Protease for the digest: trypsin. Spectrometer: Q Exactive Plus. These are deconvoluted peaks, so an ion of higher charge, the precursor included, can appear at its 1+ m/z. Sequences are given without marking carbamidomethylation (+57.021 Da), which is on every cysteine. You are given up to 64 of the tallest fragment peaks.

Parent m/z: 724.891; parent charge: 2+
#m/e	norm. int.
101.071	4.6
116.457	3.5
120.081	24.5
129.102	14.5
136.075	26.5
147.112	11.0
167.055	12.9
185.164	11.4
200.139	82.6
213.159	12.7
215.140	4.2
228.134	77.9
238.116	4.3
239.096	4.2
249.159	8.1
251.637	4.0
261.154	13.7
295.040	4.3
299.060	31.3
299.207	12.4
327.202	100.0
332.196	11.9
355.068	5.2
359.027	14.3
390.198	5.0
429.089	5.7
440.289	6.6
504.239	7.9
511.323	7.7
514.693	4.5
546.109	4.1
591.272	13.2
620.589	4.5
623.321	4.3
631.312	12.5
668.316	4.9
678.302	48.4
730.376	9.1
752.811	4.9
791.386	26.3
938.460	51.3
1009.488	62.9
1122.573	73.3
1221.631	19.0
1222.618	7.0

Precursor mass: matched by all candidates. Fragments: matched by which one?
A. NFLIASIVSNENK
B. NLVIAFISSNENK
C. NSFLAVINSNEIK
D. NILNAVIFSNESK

The answer is B. Matched ions (b and y): 5 for A, 15 for B, 1 for C and 3 for D.

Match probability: 99%
Annotated peaks:
F immonium: 120.081
y1-H2O: 129.102
y1: 147.112
LV-CO internal: 185.164
a2: 200.139
LV internal: 213.159
b2: 228.134
y2: 261.154
a3: 299.207
b3: 327.202
IAF internal: 332.196
y3: 390.198
b4: 440.289
y4: 504.239
b5: 511.323
y5: 591.272
y6: 678.302
y7: 791.386
y8: 938.460
y9: 1009.488
y10: 1122.573
y11: 1221.631